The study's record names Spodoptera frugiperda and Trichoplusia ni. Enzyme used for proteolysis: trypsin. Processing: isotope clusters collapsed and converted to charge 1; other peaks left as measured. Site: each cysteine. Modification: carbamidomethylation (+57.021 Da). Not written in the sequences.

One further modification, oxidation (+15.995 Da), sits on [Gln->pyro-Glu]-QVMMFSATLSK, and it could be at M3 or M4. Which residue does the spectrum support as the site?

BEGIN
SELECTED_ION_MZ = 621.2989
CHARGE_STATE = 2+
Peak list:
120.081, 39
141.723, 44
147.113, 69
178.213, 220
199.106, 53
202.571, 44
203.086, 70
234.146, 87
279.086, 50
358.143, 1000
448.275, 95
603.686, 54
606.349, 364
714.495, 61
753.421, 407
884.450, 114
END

Compatible with b3 at 358.143 and y8 at 884.450: M3. Not compatible: M4. Position of the modification: M3. Written out: [Gln->pyro-Glu]-QVM[Oxidation]MFSATLSK.

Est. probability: 0.99
Fragment matches:
| m/z | ion |
|---|---|
| 120.08 | imm F |
| 147.11 | y1 |
| 234.15 | y2 |
| 358.14 | b3 |
| 448.28 | y4 |
| 606.35 | y6 |
| 753.42 | y7 |
| 884.45 | y8 |